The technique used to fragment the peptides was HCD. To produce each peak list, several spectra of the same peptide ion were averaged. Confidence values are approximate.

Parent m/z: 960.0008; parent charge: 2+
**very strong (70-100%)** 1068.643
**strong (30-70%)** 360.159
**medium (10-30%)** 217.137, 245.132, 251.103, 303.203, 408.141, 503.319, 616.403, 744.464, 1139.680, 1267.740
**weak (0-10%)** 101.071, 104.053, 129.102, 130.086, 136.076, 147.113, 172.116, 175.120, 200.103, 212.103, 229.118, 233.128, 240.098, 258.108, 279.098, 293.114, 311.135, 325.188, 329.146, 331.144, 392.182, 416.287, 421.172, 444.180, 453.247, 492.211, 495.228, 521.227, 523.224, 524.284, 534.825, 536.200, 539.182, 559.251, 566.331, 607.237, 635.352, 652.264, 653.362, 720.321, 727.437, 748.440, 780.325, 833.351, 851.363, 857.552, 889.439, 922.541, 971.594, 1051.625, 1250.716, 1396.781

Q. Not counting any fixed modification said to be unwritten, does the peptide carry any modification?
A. Negative.

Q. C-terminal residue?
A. Lysine [K].

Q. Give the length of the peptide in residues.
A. Peptide length = 17 residues.

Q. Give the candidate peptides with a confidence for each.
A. MLDYEQAPNIQLSIGVK (99%)

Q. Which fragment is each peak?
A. 101.071 imm. Q, 104.053 imm. M, 129.102 y1-H2O, 130.086 y1-NH3, 136.076 imm. Y, 147.113 y1, 200.103 internal QA, 212.103 internal PN, 217.137 a2, 229.118 internal LD, 240.098 internal EQ-H2O, 245.132 b2, 251.103 internal DY-CO, 258.108 internal EQ, 279.098 internal DY, 293.114 internal YE, 303.203 y3, 311.135 internal EQA-H2O, 325.188 internal PNI, 329.146 internal EQA, 360.159 b3, 392.182 internal LDY, 408.141 internal DYE, 416.287 y4, 421.172 internal YEQ, 453.247 internal PNIQ, 492.211 internal YEQA, 495.228 a4, 503.319 y5, 521.227 internal LDYE, 523.224 b4, 534.825 y10++, 536.200 internal DYEQ, 566.331 internal PNIQL, 616.403 y6, 652.264 b5, 653.362 internal PNIQLS, 727.437 y7-NH3, 744.464 y7, 780.325 b6, 833.351 b7-H2O, 851.363 b7, 857.552 y8, 971.594 y9, 1051.625 y10-NH3, 1068.643 y10, 1139.680 y11, 1250.716 y12-NH3, 1267.740 y12, 1396.781 y13

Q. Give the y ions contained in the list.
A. y1, y3, y4, y5, y6, y7, y8, y9, y10, y11, y12 and y13.